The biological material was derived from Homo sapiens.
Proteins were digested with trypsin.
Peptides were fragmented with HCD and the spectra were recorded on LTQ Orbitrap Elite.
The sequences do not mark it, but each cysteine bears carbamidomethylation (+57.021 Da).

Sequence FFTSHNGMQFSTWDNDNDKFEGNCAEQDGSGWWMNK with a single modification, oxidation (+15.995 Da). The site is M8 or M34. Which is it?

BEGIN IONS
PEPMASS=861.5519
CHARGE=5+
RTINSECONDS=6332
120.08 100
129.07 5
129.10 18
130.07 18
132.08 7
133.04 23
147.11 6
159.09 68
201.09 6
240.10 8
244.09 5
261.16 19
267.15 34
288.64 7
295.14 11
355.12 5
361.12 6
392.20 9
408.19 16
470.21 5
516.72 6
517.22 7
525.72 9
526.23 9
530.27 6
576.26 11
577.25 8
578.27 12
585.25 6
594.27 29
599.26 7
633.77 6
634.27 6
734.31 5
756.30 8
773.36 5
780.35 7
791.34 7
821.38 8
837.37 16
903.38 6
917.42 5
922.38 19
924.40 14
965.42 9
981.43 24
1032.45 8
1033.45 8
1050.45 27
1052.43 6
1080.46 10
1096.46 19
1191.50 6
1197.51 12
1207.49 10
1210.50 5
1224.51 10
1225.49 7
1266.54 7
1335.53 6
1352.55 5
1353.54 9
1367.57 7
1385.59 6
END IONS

So it is M34: FFTSHNGMQFSTWDNDNDKFEGNCAEQDGSGWWM[Oxidation]NK. The ions y_4 at 594.27, y_8 at 981.43 and b_9 at 1050.45 fit M34 and not M8.

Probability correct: 98%
Assignments: immonium F at 120.08, y_1-H2O at 129.10, immonium C(cam) at 133.04, y_1 at 147.11, immonium W at 159.09, int AE at 201.09, int QD at 244.09, y_2 at 261.16, a_2 at 267.15, b_2 at 295.14, int CAE at 361.12, y_3 at 408.19, b_9-H2O^2+ at 516.72, b_9-NH3^2+ at 517.22, b_9^2+ at 525.72, b_9^2+ isotope at 526.23, y_4-CH4SO at 530.27, y_4-NH3 at 577.25, y_4 at 594.27, b_10^2+ at 599.26, b_11-H2O^2+ at 633.77, b_11-NH3^2+ at 634.27, b_6 at 734.31, y_5 at 780.35, b_7 at 791.34, y_6 at 837.37, y_8-CH4SO at 917.42, b_8 at 922.38, y_7 at 924.40, y_8 at 981.43, y_9-CH4SO at 1032.45, y_9-CH4SO isotope at 1033.45, b_9 at 1050.45, y_18^2+ at 1080.46, y_9 at 1096.46, b_10 at 1197.51, y_10-NH3 at 1207.49, b_20^2+ at 1210.50, y_10 at 1224.51, b_11-H2O at 1266.54, y_11-H2O at 1335.53, y_11 at 1353.54, b_12-H2O at 1367.57, b_12 at 1385.59